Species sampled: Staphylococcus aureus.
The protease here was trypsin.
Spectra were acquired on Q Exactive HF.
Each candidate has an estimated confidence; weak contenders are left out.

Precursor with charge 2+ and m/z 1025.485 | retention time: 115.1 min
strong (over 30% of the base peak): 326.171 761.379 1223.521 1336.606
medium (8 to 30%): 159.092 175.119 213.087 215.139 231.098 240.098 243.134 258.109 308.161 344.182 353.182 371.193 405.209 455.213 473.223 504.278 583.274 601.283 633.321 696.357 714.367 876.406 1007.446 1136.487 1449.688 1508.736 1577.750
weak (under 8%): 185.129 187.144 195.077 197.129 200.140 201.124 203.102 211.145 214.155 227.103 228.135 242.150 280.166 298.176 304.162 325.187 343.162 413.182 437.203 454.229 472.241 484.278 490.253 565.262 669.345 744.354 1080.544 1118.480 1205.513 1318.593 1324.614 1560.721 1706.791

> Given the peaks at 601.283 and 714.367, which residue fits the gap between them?
Observed 113.084, residue mass 113.084, matched to leucine or isoleucine (L/I).

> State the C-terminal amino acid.
Arginine, written R.

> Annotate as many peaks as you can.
{"175.119": "y1", "187.144": "int TL-CO", "197.129": "int TL-H2O", "201.124": "int IS", "203.102": "a2", "213.087": "b2-H2O", "214.155": "int QI-CO", "215.139": "int TL", "231.098": "b2", "240.098": "int EQ-H2O", "242.150": "int QI", "243.134": "int LE", "258.109": "int EQ", "304.162": "y2", "326.171": "b3-H2O", "344.182": "b3", "353.182": "int LEQ-H2O", "371.193": "int LEQ", "405.209": "y3", "455.213": "b4-H2O", "472.241": "int TLEQ", "473.223": "b4", "484.278": "int LEQI", "504.278": "y4", "583.274": "b5-H2O", "601.283": "b5", "633.321": "y5", "696.357": "b6-H2O", "714.367": "b6", "744.354": "y6-NH3", "761.379": "y6", "876.406": "y7", "1007.446": "y8", "1118.480": "y9-H2O", "1136.487": "y9", "1205.513": "y10-H2O", "1223.521": "y10", "1318.593": "y11-H2O", "1336.606": "y11", "1449.688": "y12", "1560.721": "y13-NH3", "1577.750": "y13", "1706.791": "y14"}

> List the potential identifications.
ETLEQIISEMDQEVTER, probability 99%

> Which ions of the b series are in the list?
b2, b3, b4, b5 and b6.